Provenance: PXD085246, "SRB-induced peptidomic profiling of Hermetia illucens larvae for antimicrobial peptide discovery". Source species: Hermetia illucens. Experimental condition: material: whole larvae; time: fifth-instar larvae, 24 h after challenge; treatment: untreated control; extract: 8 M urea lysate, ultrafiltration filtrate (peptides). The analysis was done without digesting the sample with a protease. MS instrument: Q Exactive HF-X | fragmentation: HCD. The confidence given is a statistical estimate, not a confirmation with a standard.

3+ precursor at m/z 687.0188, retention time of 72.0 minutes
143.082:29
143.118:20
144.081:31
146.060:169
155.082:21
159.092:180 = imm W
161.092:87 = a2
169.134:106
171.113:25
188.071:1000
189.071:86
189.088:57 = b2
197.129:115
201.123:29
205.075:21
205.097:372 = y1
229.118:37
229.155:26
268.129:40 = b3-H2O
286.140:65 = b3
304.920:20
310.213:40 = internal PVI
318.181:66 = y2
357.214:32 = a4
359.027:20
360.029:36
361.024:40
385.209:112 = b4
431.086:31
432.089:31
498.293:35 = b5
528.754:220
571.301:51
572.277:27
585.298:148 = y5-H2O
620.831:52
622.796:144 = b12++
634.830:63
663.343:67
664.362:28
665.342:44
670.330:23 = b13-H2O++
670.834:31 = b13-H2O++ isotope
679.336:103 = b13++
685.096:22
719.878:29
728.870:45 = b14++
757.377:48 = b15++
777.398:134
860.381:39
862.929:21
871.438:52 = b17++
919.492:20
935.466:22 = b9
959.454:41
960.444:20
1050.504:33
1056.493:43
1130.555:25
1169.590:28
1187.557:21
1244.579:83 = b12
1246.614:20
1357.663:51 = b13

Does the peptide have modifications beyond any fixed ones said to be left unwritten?
No modifications to list.

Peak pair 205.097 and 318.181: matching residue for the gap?
That is a gap of 113.084, so it matches leucine or isoleucine (L/I) (residue mass 113.084).

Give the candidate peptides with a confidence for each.
1) TSPVIGHGWGHDLVGLDLW, probability 0.99

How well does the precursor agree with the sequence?
Theoretical m/z 687.0180; mass error +1.1 ppm.

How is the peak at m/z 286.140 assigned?
The peak at m/z 286.140 is b3: the first 3 residues (TSP), charge 1+.

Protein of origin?
Cuticle protein 16.5 (HERILL_LOCUS4015, A0A7R8YSQ4), residues 120 to 138.

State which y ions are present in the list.
y1 and y2.